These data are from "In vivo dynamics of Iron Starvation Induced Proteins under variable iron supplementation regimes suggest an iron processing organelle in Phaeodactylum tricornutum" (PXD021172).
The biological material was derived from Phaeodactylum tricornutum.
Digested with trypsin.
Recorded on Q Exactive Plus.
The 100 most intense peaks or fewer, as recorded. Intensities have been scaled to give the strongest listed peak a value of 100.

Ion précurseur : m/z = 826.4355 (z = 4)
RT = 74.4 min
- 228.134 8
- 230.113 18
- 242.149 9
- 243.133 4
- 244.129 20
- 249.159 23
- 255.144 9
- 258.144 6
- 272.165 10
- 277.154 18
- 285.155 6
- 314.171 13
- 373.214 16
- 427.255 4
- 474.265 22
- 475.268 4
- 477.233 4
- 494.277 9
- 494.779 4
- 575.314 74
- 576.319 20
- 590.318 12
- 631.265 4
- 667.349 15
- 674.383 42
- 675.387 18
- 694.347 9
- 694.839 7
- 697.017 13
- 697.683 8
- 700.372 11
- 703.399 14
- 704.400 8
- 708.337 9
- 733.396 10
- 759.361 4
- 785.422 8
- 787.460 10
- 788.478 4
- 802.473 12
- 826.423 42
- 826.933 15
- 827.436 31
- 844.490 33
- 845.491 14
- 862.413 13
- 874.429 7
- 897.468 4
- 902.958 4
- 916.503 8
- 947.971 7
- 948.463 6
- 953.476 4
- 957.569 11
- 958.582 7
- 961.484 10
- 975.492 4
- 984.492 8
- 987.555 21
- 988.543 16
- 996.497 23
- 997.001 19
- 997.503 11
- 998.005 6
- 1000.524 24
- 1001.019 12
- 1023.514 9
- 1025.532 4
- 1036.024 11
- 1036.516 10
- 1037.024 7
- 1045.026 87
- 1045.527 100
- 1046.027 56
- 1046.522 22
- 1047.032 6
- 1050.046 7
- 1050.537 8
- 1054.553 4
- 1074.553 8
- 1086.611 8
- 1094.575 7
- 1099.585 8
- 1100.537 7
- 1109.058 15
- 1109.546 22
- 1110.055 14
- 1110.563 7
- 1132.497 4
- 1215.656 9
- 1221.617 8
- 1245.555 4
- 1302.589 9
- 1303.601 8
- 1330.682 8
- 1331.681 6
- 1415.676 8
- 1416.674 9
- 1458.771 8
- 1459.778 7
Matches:
* YLAELLVNAVGAPPYGTDKDEELGLVTTTPR - almost certain
Modifications: none; Calculated monoisotopic mass: 3301.7082 Da; Precursor error: +1.4 ppm; Protein match: Uncharacterized protein (PTTT1_LOCUS42390, A0A8J9T3K4); Location: 21-51; Protein's organism: Phaeodactylum tricornutum; Observed mass: 3301.713 Da; Residues whose order the peaks leave open: Y1-L2, A3-E4, G11-A12, Y15-D18, T29-R31
Fragment assignments:
- 1045.527: y19^2+ iso1
- 1045.026: y19^2+
- 575.314: y5
- 1046.027: y19^2+ iso2
- 674.383: y6
- 844.490: y8
- 996.497: y18^2+
- 249.159: a2
- 1046.522: y19^2+ iso3
- 474.265: y4
- 987.555: b9
- 244.129: DK internal
- 576.319: y5 iso1
- 997.001: y18^2+ iso1
- 675.387: y6 iso1
- 277.154: b2
- 373.214: y3
- 1109.058: b21^2+
- 703.399: b6
- 845.491: y8 iso1
- 314.171: LAE internal
- 697.017: y19^3+
- 590.318: b5
- 802.473: b7
- 997.503: y18^2+ iso2
- 1036.024: b20-17^2+
- 957.569: y9
- 787.460: y7
- 255.144: y2-17
- 1215.656: y11
- 228.134: AVG internal
- 1086.611: b10
- 916.503: b8
- 1330.682: y12
- 1221.617: b23-17^2+
- 704.400: b6 iso1
- 1458.771: y13
- 1100.537: b21-17^2+
- 1459.778: y13 iso1
- 947.971: y17^2+
- 285.155: VNA internal
- 998.005: y18^2+ iso3
- 1331.681: y12 iso1
- 243.133: EL internal
- 427.255: LAEL internal
- 477.233: b4
- 475.268: y4 iso1